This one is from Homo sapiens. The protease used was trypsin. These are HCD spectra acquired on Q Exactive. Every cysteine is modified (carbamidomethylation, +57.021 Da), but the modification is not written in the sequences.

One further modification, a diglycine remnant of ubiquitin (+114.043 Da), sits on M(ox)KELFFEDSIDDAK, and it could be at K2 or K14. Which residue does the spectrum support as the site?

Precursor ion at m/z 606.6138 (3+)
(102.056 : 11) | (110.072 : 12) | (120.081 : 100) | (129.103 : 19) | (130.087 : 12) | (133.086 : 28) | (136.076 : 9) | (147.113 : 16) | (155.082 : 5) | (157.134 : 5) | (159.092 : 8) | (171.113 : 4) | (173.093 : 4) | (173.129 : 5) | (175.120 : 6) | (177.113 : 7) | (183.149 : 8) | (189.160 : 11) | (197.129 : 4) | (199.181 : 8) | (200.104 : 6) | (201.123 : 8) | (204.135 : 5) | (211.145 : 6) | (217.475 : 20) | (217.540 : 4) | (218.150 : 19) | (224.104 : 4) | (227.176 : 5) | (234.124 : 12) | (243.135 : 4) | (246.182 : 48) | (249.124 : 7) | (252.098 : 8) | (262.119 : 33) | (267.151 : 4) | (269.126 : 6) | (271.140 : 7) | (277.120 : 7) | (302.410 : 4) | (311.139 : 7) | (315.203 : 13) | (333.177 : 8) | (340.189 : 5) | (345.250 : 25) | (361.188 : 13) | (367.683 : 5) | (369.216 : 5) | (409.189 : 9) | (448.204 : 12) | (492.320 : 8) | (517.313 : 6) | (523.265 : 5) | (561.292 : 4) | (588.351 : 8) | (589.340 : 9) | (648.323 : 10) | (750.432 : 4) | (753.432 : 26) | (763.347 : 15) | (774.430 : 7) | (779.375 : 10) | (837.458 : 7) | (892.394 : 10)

The peptide is M(ox)K(gg)ELFFEDSIDDAK; the site is K2. K2 fits y1 at 147.113, y2 at 218.150 and y4 at 448.204; the alternative, K14, fails to.

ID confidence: very strong
Assignments:
120.081  F immonium
218.150  y2
129.103  y1-18
147.113  y1
763.347  y7
448.204  y4
130.087  y1-17
102.056  E immonium
892.394  y8
648.323  y6
779.375  b5
201.123  y2-17
333.177  y3
561.292  y5